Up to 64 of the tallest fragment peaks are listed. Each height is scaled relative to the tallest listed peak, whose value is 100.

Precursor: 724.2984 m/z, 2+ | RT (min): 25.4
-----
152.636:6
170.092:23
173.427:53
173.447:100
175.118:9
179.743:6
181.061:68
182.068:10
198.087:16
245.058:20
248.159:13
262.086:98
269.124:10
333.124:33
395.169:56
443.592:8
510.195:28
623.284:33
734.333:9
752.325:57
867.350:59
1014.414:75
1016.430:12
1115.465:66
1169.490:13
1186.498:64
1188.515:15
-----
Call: NM[+15.9949]ATFDEIDM[+31.9898]GR
Probability: 85%
Lower-ranked matches: another sequence or form [15%]
Theoretical neutral mass: 1446.5755 Da; Cleavages seen: 9 of 11; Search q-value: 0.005; Organism: Clostridioides difficile; Observed mass: 1446.582 Da; Residues whose order the peaks leave open: N1-M2, M10-G11
Matched peaks: 175.12 = y1 | 198.09 = b2-CH4SO | 245.06 = b2-NH3 | 262.09 = b2 | 269.12 = b3-CH4SO | 333.12 = b3 | 395.17 = y3 | 510.20 = y4 | 623.28 = y5 | 752.33 = y6 | 867.35 = y7 | 1014.41 = y8 | 1115.47 = y9 | 1169.49 = y10-NH3 | 1186.50 = y10

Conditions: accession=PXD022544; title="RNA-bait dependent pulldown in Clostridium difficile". Sample species: Clostridioides difficile 630. Conditions of this sample: strain: 630; material: cell lysate; extract: RNA-bait pull-down eluate (streptavidin beads). The protease used was trypsin. Fragmentation was carried out by HCD, with Orbitrap Fusion as the instrument.